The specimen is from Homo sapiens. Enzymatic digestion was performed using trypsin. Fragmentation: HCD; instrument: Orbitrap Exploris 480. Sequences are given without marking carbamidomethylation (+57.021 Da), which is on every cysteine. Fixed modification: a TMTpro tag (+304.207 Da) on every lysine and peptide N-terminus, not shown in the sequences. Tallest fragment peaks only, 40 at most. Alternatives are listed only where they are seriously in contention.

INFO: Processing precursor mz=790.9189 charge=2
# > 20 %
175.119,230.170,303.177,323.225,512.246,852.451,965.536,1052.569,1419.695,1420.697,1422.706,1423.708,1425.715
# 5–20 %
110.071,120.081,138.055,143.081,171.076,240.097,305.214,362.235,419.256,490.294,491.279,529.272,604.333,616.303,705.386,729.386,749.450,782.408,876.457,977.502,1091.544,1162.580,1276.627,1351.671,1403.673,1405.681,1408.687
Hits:
1) NANTFISPQ[Deamidated]QR	80%
2) NANTFISPQQ[Deamidated]R	15%
These differ only in where the modification sits.
Taxon: Homo sapiens
Peak assignments (top candidate): immonium F 120.081; y1 175.119; y2 303.177; whole tag 305.214; b1 419.256; b2 490.294; y4-NH3 512.246; y4 529.272; b3 604.333; y5 616.303; b4 705.386; y6 729.386; precursor-NH3++ 782.408; b5 852.451; y7 876.457; b6 965.536; y8 977.502; b7 1052.569; y9 1091.544; y10 1162.580